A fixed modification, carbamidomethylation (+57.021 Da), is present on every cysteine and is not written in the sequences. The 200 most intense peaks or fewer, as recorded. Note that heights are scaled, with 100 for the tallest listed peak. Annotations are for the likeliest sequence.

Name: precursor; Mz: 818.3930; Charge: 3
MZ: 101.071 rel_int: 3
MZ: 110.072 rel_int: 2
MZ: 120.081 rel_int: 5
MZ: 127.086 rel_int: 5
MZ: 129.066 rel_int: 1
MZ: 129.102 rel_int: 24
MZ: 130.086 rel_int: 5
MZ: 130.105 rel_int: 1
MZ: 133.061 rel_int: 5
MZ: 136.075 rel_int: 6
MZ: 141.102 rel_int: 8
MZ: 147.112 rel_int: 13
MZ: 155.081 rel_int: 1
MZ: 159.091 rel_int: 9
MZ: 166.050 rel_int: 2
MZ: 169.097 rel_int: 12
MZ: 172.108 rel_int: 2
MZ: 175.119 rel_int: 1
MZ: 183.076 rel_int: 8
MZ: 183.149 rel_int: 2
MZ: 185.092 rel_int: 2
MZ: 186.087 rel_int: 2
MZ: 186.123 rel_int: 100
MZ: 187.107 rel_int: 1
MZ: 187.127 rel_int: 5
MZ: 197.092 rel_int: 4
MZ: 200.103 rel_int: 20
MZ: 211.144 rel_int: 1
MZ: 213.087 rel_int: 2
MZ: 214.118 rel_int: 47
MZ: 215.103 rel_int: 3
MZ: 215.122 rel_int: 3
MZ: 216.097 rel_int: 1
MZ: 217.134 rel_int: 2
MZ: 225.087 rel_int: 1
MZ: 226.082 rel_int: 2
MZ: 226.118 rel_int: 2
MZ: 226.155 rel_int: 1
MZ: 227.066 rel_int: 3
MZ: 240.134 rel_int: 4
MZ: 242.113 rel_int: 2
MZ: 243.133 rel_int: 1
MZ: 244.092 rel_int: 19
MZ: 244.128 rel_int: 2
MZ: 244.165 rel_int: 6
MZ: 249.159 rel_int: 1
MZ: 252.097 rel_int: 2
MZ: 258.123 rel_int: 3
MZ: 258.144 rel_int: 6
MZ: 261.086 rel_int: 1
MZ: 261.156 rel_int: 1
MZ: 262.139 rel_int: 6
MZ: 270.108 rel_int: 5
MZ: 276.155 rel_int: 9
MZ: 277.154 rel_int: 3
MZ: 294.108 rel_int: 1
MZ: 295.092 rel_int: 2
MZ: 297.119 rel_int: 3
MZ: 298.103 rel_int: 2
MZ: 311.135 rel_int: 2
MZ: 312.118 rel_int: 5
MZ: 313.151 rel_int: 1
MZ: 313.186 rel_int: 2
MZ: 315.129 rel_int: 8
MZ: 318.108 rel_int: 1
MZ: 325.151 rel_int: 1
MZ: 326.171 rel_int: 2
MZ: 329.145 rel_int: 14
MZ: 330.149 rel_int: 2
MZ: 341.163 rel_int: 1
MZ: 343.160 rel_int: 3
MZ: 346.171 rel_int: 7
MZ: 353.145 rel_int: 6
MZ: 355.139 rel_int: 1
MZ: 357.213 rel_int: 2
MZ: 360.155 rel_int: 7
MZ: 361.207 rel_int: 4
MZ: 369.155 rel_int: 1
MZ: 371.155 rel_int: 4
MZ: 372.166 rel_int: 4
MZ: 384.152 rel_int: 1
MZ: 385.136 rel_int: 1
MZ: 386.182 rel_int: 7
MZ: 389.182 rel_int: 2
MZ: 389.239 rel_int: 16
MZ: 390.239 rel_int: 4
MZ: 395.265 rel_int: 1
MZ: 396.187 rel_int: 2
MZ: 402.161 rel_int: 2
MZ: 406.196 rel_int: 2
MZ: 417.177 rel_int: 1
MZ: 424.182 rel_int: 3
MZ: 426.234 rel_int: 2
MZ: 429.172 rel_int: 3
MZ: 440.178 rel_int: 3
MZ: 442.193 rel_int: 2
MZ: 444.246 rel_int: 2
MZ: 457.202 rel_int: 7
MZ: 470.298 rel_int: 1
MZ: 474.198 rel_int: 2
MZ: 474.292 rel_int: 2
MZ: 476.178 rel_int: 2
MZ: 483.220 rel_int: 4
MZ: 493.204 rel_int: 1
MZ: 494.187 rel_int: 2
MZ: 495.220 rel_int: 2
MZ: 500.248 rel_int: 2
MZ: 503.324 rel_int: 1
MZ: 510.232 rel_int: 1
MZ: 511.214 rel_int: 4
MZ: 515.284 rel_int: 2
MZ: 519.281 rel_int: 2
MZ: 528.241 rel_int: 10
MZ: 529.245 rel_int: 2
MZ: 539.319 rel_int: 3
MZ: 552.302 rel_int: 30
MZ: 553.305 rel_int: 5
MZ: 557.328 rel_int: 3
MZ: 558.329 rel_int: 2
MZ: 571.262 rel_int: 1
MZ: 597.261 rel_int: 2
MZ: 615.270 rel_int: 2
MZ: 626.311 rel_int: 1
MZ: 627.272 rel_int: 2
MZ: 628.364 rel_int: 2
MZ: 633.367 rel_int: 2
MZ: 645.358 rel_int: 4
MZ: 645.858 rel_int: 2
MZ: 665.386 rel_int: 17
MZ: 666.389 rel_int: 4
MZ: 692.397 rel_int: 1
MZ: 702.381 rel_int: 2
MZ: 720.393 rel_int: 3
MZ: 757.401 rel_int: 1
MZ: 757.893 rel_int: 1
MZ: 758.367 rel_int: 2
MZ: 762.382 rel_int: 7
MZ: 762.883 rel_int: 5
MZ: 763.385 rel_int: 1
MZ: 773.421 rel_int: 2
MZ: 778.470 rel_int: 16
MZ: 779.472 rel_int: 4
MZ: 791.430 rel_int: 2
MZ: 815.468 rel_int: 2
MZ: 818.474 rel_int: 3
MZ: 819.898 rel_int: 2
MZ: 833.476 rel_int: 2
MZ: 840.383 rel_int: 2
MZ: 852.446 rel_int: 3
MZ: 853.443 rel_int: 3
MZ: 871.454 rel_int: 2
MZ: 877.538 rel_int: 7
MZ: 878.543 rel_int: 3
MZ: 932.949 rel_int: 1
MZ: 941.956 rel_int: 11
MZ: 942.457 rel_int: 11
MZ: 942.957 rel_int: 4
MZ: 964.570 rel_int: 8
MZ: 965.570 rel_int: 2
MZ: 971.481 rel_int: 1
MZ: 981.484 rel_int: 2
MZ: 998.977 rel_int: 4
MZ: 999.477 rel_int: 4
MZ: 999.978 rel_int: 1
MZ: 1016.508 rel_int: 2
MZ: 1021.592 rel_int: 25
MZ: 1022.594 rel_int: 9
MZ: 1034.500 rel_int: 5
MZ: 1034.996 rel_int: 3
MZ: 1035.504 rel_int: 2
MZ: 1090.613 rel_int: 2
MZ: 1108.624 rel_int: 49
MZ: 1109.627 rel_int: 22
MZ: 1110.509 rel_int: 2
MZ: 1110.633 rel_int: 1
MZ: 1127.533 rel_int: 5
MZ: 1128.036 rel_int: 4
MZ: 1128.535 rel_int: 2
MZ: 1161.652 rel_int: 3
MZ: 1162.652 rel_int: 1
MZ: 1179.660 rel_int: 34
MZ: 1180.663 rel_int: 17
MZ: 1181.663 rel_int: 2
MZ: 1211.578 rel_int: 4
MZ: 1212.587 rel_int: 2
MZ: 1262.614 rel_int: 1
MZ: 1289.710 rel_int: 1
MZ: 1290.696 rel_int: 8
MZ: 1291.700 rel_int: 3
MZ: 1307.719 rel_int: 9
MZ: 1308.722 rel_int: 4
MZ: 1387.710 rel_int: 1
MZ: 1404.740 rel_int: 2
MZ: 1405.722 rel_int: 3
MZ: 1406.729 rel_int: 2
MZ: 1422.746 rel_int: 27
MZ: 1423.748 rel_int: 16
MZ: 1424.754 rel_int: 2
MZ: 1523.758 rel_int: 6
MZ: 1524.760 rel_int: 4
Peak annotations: 101.071 [imm. Q], 120.081 [imm. F], 129.102 [y1-H2O], 130.086 [y1-NH3], 130.105 [y1-H2O 13C], 147.112 [y1], 159.091 [imm. W], 172.108 [a2], 183.076 [b2-NH3], 200.103 [b2], 244.128 [y2-H2O], 262.139 [y2], 361.207 [y3], 369.155 [b3-NH3], 386.182 [b3], 474.292 [y4], 571.262 [b5], 762.382 [y14(2+)], 762.883 [y14(2+) 13C], 763.385 [y14(2+) 13C2], 852.446 [y8], 853.443 [y8 13C], 932.949 [y17-H2O(2+)], 941.956 [y17(2+)], 942.457 [y17(2+) 13C], 942.957 [y17(2+) 13C2], 981.484 [y9], 998.977 [y18(2+)], 999.477 [y18(2+) 13C], 999.978 [y18(2+) 13C2], 1034.500 [y19(2+)], 1034.996 [y19(2+) 13C], 1035.504 [y19(2+) 13C2], 1127.533 [y20(2+)], 1128.036 [y20(2+) 13C], 1128.535 [y20(2+) 13C2], 1211.578 [y11], 1212.587 [y11 13C], 1523.758 [y14], 1524.760 [y14 13C]
Best match: AQWANPFDPSKTEEGSSFLVDK
Chance of being right: 99%
Competing matches: none close
Formula: C110H161N27O37
Monoisotopic mass: 2452.1547 Da
Intensity explained: 20%
Bond coverage: 12 of 21
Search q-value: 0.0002
Neutral mass: 2452.157 Da
Further peaks fit a co-eluting peptide: NVDQASGSVLLYLEK (2+, m/z 818.43): 214.118 [b2], 276.155 [y2], 329.145 [b3], 389.239 [y3], 457.202 [b4], 528.241 [b5], 552.302 [y4], 615.270 [b6], 665.386 [y5], 778.470 [y6], 877.538 [y7], 964.570 [y8], 971.481 [b10], 1021.592 [y9], 1108.624 [y10], 1179.660 [y11], 1307.719 [y12], 1422.746 [y13]

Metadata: The protease here was trypsin. Acquired on Q Exactive HF-X.